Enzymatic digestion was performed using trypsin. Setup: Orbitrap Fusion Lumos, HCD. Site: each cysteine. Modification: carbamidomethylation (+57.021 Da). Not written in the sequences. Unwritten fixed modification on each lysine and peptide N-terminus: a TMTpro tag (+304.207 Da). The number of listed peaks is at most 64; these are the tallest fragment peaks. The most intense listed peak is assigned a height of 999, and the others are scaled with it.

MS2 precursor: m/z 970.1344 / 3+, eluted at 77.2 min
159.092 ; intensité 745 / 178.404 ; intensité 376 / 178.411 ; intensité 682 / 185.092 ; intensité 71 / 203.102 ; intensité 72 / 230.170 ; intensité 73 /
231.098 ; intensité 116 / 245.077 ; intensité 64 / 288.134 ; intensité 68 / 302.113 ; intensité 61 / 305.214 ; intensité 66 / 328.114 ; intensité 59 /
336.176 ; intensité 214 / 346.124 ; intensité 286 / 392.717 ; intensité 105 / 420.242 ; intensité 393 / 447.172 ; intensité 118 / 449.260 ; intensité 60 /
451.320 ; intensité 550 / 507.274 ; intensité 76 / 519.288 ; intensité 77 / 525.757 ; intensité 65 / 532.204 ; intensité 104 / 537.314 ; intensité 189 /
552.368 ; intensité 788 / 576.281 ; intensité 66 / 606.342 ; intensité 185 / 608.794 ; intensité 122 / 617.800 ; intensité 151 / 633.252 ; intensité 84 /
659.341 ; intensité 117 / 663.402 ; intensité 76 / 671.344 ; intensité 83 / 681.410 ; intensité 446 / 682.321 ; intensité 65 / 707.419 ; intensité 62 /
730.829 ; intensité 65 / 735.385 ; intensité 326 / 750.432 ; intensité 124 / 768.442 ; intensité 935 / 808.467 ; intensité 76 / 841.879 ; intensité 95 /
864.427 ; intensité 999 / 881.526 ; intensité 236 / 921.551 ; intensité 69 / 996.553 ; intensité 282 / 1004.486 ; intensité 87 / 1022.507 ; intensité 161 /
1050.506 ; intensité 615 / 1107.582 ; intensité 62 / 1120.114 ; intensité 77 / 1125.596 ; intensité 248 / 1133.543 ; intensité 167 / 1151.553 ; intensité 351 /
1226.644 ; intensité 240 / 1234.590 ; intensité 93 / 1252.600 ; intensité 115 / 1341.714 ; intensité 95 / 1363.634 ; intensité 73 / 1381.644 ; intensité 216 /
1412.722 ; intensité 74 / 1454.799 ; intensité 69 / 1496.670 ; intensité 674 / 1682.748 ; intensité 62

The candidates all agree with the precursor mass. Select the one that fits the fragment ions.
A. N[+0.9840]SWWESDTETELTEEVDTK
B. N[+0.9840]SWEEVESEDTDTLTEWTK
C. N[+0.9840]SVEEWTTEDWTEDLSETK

N[+0.9840]SVEEWTTEDWTEDLSETK, choice C.

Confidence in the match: 99%
Peak identities: b(5) at 864.427 | y(4) at 768.442 | y(2) at 552.368 | Imm-W at 159.092 | b(10) at 1496.670 | b(6) at 1050.506 | y(1) at 451.320 | y(3) at 681.410 | b(1) at 420.242 | b(7) at 1151.553 | b(4) at 735.385 | int. TED at 346.124 | y(6) at 996.553 | y(7) at 1125.596 | y(8) at 1226.644 | y(5) at 881.526 | b(9) at 1381.644 | b(3) at 606.342 | b(7)-H2O at 1133.543 | a(6) at 1022.507 | y(4)-H2O at 750.432 | int. TTED at 447.172 | int. TE at 231.098 | b(8) at 1252.600 | int. TEDW at 532.204 | b(8)-H2O at 1234.590 | b(2) at 507.274 | y(3)-H2O at 663.402 | y(9) at 1412.722 | b(9)-H2O at 1363.634 | int. TT at 203.102 | int. TT-H2O at 185.092 | int. WT at 288.134 | tag ion at 305.214 | int. ED at 245.077 | y(7)-H2O at 1107.582 | b(11) at 1682.748 | int. DW at 302.113 | int. TED-H2O at 328.114